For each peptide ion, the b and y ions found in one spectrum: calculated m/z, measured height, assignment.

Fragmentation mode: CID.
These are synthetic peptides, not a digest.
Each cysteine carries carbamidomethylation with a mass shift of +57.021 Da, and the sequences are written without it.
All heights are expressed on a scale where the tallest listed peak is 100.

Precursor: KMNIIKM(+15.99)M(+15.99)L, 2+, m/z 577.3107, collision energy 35
```text
'244.14','2' b4++
'260.14','10' b2
'279.14','11' y2
'334.18','2' y5++
'374.19','6' b3
'426.17','25' y3
'438.25','6' b7++
'447.74','15' y7++
'487.27','20' b4
'511.76','100' b8++
'513.26','65' y8++
'554.27','84' y4
'600.35','33' b5
'667.35','42' y5
'728.45','33' b6
'780.44','13' y6
'875.48','6' b7
'894.48','31' y7
'1022.52','3' b8
'1025.52','42' y8
```

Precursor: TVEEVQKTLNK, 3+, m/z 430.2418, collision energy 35
```text
'131.08','1' y2++
'147.11','1' y1
'201.12','7' b2
'238.15','1' y4++
'261.16','1' y2
'302.19','1' y5++
'330.17','1' b3
'366.22','1' y6++
'374.24','1' y3
'407.72','1' b7++
'415.76','1' y7++
'458.24','1' b8++
'459.21','1' b4
'475.29','1' y4
'480.28','1' y8++
'514.78','1' b9++
'544.80','100' y9++
'558.28','1' b5
'571.81','1' b10++
'594.34','6' y10++
'603.38','1' y5
'686.34','1' b6
'731.44','1' y6
'814.43','1' b7
'830.51','1' y7
'915.48','1' b8
'959.55','1' y8
```

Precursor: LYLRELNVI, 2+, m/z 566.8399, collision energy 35
```text
'231.17','20' y2
'277.15','10' b2
'338.19','1' b5++
'345.21','9' y3
'372.22','1' y6++
'390.24','3' b3
'394.74','1' b6++
'428.77','3' y7++
'451.76','16' b7++
'458.30','2' y4
'501.29','100' b8++
'510.30','12' y8++
'546.34','11' b4
'587.34','1' y5
'675.38','5' b5
'743.44','7' y6
'788.47','30' b6
'856.53','25' y7
'902.51','49' b7
'1001.58','17' b8
'1019.59','2' y8
```

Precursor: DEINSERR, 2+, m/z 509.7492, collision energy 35
```text
'175.12','28' y1
'245.08','16' b2
'274.15','10' y4++
'331.17','61' y5++
'331.22','61' y2
'358.16','7' b3
'387.71','52' y6++
'422.69','16' b7++
'452.24','100' y7++
'460.26','30' y3
'472.20','18' b4
'547.29','25' y4
'559.24','16' b5
'661.34','14' y5
'688.28','9' b6
'774.42','11' y6
'844.38','18' b7
'903.46','1' y7
```